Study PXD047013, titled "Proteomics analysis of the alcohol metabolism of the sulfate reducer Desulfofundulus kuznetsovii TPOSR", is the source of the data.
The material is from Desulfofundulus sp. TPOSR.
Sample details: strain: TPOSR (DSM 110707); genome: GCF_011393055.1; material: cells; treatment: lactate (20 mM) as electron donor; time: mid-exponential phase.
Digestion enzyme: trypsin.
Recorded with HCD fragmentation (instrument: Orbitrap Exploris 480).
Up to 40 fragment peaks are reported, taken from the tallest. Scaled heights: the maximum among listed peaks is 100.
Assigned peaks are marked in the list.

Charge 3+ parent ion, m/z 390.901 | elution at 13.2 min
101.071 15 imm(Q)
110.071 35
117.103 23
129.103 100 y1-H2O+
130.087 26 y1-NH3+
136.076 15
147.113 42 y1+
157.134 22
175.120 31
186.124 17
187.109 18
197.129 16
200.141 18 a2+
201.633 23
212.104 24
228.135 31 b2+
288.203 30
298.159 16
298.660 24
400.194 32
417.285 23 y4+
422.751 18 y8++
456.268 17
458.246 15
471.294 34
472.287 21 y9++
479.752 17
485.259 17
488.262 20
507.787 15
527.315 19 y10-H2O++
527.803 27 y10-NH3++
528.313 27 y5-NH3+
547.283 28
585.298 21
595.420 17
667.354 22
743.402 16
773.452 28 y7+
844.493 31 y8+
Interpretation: VQVADLQAAKK [99%]
PTMs: none
Theoretical neutral mass: 1169.6768 Da
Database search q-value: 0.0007
Residues the ladder does not order: V1-Q2, D5-Q7, A8-K10